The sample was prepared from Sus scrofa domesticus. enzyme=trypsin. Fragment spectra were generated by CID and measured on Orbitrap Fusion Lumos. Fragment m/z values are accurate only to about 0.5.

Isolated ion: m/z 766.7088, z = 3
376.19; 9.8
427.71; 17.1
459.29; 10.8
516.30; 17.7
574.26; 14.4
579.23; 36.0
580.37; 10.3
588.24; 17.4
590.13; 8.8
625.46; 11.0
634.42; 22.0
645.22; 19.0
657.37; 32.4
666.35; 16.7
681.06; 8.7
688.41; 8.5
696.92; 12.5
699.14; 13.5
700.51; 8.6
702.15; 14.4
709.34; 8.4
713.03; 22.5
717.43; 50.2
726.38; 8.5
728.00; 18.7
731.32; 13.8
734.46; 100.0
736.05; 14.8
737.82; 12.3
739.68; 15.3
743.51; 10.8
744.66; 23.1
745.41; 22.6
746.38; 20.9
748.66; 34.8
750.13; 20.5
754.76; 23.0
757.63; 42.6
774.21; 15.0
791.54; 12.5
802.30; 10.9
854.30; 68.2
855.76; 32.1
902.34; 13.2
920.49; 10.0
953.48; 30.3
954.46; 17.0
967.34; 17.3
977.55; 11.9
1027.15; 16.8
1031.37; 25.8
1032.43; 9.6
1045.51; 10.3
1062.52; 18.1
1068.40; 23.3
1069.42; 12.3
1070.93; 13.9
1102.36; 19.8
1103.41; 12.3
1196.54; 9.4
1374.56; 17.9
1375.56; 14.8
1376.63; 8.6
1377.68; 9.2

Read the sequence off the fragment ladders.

The precursor appears at m/z 766.7088 with charge 3+; its neutral mass is 2297.105 Da.

y ions, from the C-terminus, starting at water plus a proton (19.018):
y? 459.29: +440.27 = an open gap
y? 588.24: +128.95 = E
y? 717.43: +129.19 = E
y? 854.30: +136.87 = H
y? 967.34: +113.04 = L/I
y? 1068.40: +101.06 = T
y? 1196.54: +128.14 = Q
Final y -> MH+: 1101.57 = an open gap

b ions: N-terminus first, starting mass one proton (1.007):
b? 574.26: +573.25 = an open gap
b? 645.22: +70.96 = A
b? 774.21: +128.99 = E
b? 902.34: +128.13 = Q
b? 1031.37: +129.03 = E
b? 1102.36: +70.99 = A

The steps fix {573.25}AEQEAQTLHEE{440.27}, where a mass stands for residues that they leave open. Read L as L or I.

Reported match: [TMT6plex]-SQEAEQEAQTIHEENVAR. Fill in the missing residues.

[TMT6plex]-SQE weighs 573.296, for the gap of 573.25.
NVAR weighs 440.250, for the gap of 440.27.
The peptide's calculated mass is 2297.109 Da.

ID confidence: 99%
Peaks accounted for: 459.29 -> y4; 588.24 -> y5; 717.43 -> y6; 854.30 -> y7; 427.71 -> y7(2+); 967.34 -> y8; 1068.40 -> y9; 1196.54 -> y10; 634.42 -> y11(2+); 574.26 -> b3; 645.22 -> b4; 774.21 -> b5; 902.34 -> b6; 1031.37 -> b7; 1102.36 -> b8; 666.35 -> b10(2+); 791.54 -> b12(2+); 855.76 -> b13(2+); 920.49 -> b14(2+); 977.55 -> b15(2+); 1027.15 -> b16(2+); 1062.52 -> b17(2+); 657.37 -> b10-H2O(2+); 1032.43 -> b7 isotope; 1069.42 -> y9 isotope; 1103.41 -> b8 isotope